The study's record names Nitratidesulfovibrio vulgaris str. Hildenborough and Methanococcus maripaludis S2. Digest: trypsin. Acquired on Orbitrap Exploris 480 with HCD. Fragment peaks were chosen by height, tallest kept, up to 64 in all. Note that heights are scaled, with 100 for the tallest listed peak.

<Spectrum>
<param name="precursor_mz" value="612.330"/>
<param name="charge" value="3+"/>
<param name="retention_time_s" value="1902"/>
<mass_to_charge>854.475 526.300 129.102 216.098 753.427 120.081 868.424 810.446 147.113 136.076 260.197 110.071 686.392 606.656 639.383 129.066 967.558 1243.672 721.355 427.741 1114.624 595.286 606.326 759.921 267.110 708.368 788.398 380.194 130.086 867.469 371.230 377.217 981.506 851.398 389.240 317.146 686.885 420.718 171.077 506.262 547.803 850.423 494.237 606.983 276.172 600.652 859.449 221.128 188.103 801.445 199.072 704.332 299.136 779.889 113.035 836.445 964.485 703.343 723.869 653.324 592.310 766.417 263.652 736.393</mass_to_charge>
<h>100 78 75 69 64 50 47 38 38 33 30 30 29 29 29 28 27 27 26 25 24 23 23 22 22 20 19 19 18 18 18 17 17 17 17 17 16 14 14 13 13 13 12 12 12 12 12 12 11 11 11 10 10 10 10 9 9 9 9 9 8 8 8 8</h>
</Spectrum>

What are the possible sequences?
{"TNTFKEFLTNIHEIK": "99%"}

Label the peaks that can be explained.
147.113 [y1+] | 260.197 [y2+] | 389.240 [y3+] | 526.300 [y4+] | 263.652 [y4++] | 639.383 [y5+] | 753.427 [y6+] | 377.217 [y6++] | 854.475 [y7+] | 427.741 [y7++] | 967.558 [y8+] | 1114.624 [y9+] | 1243.672 [y10+] | 686.392 [y11++] | 759.921 [y12++] | 810.446 [y13++] | 867.469 [y14++] | 216.098 [b2+] | 317.146 [b3+] | 592.310 [b5+] | 721.355 [b6+] | 868.424 [b7+] | 981.506 [b8+] | 723.869 [b12++] | 788.398 [b13++] | 129.102 [y1-H2O+] | 130.086 [y1-NH3+] | 371.230 [y3-H2O+] | 736.393 [y6-NH3+] | 801.445 [y13-H2O++] | 199.072 [b2-NH3+] | 299.136 [b3-H2O+] | 703.343 [b6-H2O+] | 704.332 [b6-NH3+] | 851.398 [b7-NH3+] | 964.485 [b8-NH3+] | 779.889 [b13-NH3++] | 188.103 [a2+] | 606.326 [p-H2O+++] | 606.656 [p-NH3+++] | 267.110 [internal HE] | 276.172 [internal FK] | 380.194 [internal IHE] | 494.237 [internal NIHE] | 506.262 [internal TFKE] | 110.071 [Imm-H] | 120.081 [Imm-F]

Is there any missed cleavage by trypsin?
Yes; the enzyme missed 1, after K5.

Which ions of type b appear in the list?
b2, b3, b5, b6, b7, b8, b12 and b13.

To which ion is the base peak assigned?
The annotation at m/z 854.475 is y7+, which stands for the last 7 residues (TNIHEIK), charge 1+.

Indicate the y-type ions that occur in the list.
y1, y2, y3, y4, y5, y6, y7, y8, y9, y10, y11, y12, y13 and y14.